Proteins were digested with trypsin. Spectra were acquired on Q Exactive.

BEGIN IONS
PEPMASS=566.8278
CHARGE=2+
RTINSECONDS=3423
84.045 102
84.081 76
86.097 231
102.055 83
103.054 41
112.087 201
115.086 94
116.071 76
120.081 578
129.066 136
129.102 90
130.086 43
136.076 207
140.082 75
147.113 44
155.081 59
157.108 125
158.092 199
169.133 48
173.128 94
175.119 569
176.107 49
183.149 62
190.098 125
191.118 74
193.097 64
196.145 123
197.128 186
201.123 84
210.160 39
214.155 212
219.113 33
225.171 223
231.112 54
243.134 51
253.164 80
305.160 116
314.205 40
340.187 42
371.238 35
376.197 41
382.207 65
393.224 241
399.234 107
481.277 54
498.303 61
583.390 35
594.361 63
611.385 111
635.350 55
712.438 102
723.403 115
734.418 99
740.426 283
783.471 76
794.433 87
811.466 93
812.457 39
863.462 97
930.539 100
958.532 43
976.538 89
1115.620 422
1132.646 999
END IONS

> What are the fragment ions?
175.119: y1
393.224: y3
635.350: y5
734.418: y6
863.462: y7
976.538: y8
399.234: b3
498.303: b4
611.385: b5
740.426: b6
811.466: b7
958.532: b8
157.108: y1-H2O
158.092: y1-NH3
305.160: y2-NH3
376.197: y3-NH3
253.164: b2-NH3
382.207: b3-NH3
481.277: b4-NH3
594.361: b5-NH3
723.403: b6-NH3
794.433: b7-NH3
371.238: a3
583.390: a5
712.438: a6
783.471: a7
930.539: a8
1132.646: prec
191.118: internal-AF-CO
219.113: internal-AF
243.134: internal-LE
84.045: imm(E-H2O)
86.097: imm(L/I)
102.055: imm(E)
112.087: imm(R-NH3)
120.081: imm(F)

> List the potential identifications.
RLEVLEAFR 99%

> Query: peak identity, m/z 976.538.
The peak at m/z 976.538 is assigned to y8, which represents the last 8 residues (LEVLEAFR), charge 1+.

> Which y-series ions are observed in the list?
y1, y3, y5, y6, y7 and y8.

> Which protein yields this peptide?
DNA-directed RNA polymerase subunit beta' (rpoC, A0A0B6AHY8), residues 209 to 217.

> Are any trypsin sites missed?
Cleavage was missed after R1, for a total of 1.